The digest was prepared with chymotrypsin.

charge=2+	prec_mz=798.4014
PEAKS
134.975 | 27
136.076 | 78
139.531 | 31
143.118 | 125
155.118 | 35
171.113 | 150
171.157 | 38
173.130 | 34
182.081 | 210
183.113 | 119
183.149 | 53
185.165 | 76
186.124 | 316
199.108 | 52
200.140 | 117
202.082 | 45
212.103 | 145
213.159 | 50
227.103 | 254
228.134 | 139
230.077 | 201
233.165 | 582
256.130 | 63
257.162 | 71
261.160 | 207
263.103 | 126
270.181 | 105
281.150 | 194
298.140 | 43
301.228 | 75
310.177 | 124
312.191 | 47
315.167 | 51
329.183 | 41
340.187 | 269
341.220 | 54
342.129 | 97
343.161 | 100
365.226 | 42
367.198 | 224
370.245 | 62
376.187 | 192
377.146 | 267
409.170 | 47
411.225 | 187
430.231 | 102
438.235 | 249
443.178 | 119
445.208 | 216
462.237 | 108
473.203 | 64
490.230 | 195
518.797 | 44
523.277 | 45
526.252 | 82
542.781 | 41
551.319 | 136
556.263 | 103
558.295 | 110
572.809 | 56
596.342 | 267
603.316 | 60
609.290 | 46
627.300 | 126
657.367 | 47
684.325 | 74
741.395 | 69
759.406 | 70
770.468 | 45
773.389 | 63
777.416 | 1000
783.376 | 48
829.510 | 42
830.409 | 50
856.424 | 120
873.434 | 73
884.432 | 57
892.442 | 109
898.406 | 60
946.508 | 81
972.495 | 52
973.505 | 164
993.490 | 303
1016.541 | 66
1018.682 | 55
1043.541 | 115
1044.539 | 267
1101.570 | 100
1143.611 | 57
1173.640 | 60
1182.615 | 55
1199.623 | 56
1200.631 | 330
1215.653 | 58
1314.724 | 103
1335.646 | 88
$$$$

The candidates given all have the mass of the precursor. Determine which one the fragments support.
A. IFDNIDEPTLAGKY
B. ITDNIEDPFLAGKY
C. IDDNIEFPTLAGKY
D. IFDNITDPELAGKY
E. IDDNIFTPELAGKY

Chosen: D (IFDNITDPELAGKY).

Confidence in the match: 0.99
Fragment annotation: 777.42 is y7; 233.17 is a2; 993.49 is y9; 340.19 is PEL internal; 377.15 is FDN internal; 596.34 is PELAGK internal; 438.24 is y4; 367.20 is y3; 182.08 is y1; 261.16 is b2; 490.23 is b4; 376.19 is b3; 411.23 is PELA internal; 551.32 is y5; 310.18 is y2; 443.18 is TDPE internal; 892.44 is y8; 462.24 is a4; 343.16 is DNI internal; 342.13 is DPE internal; 1335.65 is y12; 136.08 is immonium Y; 257.16 is AGK internal; 759.41 is y7-H2O; 473.20 is b4-NH3; 370.25 is LAGK internal; 603.32 is b5; 329.18 is NIT internal